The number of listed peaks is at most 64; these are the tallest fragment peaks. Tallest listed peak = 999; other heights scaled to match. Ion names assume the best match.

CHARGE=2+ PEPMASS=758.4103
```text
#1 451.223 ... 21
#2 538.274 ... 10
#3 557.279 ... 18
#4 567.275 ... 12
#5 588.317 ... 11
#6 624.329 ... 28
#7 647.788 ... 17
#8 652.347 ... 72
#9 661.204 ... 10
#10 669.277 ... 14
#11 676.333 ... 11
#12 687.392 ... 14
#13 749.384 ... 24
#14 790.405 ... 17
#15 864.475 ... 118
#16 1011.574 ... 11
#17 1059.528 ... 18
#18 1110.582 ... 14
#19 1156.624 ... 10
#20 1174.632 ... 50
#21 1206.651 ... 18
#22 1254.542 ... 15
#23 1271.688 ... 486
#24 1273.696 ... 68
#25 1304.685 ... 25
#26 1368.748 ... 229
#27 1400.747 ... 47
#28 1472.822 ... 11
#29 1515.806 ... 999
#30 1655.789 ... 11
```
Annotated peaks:
652.347,b6
864.475,y8
1174.632,y11
1206.651,b11
1271.688,y12
1368.748,y13
1400.747,b13
1515.806,prec
Suggested sequence: FPPPNVPGPRFPPP
Estimated probability: 0.99
Modifications: none; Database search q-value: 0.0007; Peptide ends: one end was not made by the enzyme; Order taken from the database: P4-V6, P7-F11

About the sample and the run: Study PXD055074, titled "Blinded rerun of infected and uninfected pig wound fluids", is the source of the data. The sample comes from Sus scrofa domesticus. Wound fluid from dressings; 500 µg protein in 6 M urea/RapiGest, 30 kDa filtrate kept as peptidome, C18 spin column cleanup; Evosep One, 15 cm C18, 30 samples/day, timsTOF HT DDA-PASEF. Sample details: material: wound fluid from dressing; time: 24 hours post infection (day 1); extract: endogenous peptides (30 kDa filtrate). Proteins were subjected to digestion with trypsin. The instrument used was timsTOF HT.